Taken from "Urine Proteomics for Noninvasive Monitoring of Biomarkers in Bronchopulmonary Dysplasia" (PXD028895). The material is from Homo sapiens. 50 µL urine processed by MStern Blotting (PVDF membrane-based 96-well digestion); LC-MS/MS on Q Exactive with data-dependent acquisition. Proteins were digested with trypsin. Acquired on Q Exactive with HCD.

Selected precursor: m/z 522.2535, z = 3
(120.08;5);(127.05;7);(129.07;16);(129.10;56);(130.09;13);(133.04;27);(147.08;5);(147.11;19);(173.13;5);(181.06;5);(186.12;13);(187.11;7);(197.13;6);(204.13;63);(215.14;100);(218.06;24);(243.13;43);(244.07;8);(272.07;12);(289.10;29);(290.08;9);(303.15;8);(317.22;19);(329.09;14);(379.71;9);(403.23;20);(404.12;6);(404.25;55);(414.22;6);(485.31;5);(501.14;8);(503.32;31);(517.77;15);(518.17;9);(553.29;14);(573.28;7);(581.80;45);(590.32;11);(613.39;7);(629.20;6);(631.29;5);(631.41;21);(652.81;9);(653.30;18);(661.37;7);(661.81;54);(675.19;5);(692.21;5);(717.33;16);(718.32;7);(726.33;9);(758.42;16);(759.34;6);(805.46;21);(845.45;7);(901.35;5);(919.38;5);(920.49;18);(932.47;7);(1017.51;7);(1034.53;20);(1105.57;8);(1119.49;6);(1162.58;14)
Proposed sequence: unknown
Neutral mass: 1563.739 Da